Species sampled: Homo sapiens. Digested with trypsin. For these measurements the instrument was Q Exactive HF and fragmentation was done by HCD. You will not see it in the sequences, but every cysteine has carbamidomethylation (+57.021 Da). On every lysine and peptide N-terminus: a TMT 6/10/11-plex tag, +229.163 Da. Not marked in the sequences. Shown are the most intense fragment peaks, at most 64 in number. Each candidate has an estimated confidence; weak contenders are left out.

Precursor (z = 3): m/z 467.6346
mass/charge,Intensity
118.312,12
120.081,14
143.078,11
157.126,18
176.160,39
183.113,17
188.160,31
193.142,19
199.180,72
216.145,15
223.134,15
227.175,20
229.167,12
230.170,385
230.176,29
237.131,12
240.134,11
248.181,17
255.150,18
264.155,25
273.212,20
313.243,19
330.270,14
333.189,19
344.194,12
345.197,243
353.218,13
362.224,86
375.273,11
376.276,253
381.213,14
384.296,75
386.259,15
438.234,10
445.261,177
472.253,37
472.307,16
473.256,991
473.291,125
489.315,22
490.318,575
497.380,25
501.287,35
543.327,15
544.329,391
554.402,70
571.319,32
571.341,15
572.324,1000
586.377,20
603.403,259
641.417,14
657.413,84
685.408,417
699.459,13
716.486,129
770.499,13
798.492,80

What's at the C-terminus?
K, that is, lysine.

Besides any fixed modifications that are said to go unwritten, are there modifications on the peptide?
Nope.

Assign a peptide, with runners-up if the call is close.
- ENVILINK, 0.99

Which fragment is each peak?
- 199.180: int. IL-28
- 227.175: int. IL
- 230.170: cleaved tag
- 376.276: y1
- 445.261: a2
- 472.307: y2-18
- 473.256: b2
- 473.291: y2-17
- 490.318: y2
- 544.329: a3
- 572.324: b3
- 586.377: y3-17
- 603.403: y3
- 657.413: a4
- 685.408: b4
- 699.459: y4-17
- 716.486: y4
- 770.499: a5
- 798.492: b5

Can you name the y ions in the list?
y1, y2, y3 and y4.

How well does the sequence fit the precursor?
Compared with the calculated m/z (467.6341), the error amounts to +1.1 ppm.

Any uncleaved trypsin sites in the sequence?
The peptide contains none.